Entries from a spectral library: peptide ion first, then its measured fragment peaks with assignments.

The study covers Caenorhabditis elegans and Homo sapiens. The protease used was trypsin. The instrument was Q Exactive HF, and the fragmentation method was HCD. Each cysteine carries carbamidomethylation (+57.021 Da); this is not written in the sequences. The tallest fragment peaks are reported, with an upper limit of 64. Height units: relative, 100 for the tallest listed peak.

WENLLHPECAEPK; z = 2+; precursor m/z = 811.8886
120.081,"50";
127.039,"21";
129.066,"10";
129.103,"49" y1-H2O;
130.087,"26" y1-NH3;
136.062,"11";
136.076,"26";
147.113,"44" y1;
152.057,"16";
155.082,"9";
159.092,"36" immonium W;
171.076,"7";
173.129,"14";
175.120,"25";
185.092,"7";
185.165,"30";
187.108,"10";
187.144,"7";
199.180,"8";
200.139,"12" internal-NL-CO;
201.123,"15";
210.064,"8";
212.103,"9";
213.160,"17";
215.140,"13";
216.102,"12";
226.119,"9";
226.155,"21" y2-H2O;
227.103,"8" internal-PE;
228.134,"10" internal-NL;
243.110,"8";
244.093,"11" internal-EN;
244.166,"100" y2;
248.159,"10";
251.151,"7" internal-LH;
276.134,"11";
288.135,"7" a2;
312.050,"7";
316.128,"30" b2;
355.200,"16" y3-H2O;
357.177,"15" internal-ENL;
376.047,"8";
387.132,"9" internal-PEC;
413.148,"10" b3-NH3;
416.264,"8";
430.173,"33" b3;
458.170,"8" internal-PECA;
515.260,"10" a4;
543.257,"15" b4;
587.211,"23" internal-PECAE;
588.314,"20";
604.277,"14" y5;
608.285,"10";
706.262,"9";
724.274,"10";
748.376,"10";
765.404,"7" a6;
788.429,"30";
793.401,"23" b6;
830.373,"67" y7;
949.426,"17" y8-H2O;
967.431,"27" y8;
1080.508,"21" y9;
1379.597,"22" b11
Match probability: 99%